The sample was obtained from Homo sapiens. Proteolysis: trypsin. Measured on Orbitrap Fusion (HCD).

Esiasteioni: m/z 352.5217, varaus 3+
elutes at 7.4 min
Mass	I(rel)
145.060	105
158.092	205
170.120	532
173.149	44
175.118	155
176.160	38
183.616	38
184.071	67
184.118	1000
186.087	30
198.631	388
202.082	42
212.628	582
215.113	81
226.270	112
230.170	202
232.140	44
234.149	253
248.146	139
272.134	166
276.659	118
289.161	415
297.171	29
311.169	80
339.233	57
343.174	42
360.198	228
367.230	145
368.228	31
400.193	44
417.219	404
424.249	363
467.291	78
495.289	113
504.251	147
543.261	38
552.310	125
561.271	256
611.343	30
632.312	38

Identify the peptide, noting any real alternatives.
(tmt)-HGAGSGAGGR
Match confidence: very strong

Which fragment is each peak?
[(175.118, "y1+"), (232.140, "y2+"), (289.161, "y3+"), (360.198, "y4+"), (417.219, "y5+"), (504.251, "y6+"), (561.271, "y7+"), (632.312, "y8+"), (367.230, "b1+"), (184.118, "b1++"), (424.249, "b2+"), (212.628, "b2++"), (495.289, "b3+"), (248.146, "b3++"), (552.310, "b4+"), (276.659, "b4++"), (158.092, "y1-NH3+"), (215.113, "y2-NH3+"), (272.134, "y3-NH3+"), (343.174, "y4-NH3+"), (400.193, "y5-NH3+"), (543.261, "y7-H2O+"), (311.169, "b5-H2O++"), (339.233, "a1+"), (467.291, "a3+"), (145.060, "int(GS)"), (184.071, "int(GSG-H2O)"), (186.087, "int(GAG)"), (202.082, "int(GSG)"), (230.170, "tag ion")]

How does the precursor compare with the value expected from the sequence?
Calc. m/z 352.5230, error -3.6 ppm.

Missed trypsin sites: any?
No missed cleavages.

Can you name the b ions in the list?
b1, b2, b3 and b4.